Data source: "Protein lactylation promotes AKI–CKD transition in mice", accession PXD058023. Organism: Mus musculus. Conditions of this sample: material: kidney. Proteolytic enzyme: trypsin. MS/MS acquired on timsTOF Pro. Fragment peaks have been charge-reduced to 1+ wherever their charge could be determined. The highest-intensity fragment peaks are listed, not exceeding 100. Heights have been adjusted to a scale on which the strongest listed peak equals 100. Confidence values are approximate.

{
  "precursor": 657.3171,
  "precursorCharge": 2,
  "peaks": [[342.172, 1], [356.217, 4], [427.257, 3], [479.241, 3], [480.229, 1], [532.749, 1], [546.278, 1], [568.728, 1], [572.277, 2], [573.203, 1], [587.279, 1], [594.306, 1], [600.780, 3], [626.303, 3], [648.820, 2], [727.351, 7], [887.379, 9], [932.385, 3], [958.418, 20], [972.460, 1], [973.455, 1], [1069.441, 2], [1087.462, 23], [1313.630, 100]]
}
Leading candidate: LLEAC(cam)TFHK(cm)H [0.75]; else something unlisted [0.25]
Measured neutral mass: 1312.620 Da
Interpreted peaks: {"y(2)": 342.172, "b(3)": 356.217, "b(4)": 427.257, "y(3)": 479.241, "b(5)": 587.279, "y(9)++": 600.780, "y(4)": 626.303, "y(5)": 727.351, "y(6)": 887.379, "y(7)": 958.418, "b(8)": 972.460, "b(8) 13C": 973.455, "y(8)-H2O": 1069.441, "y(8)": 1087.462, "precursor": 1313.630}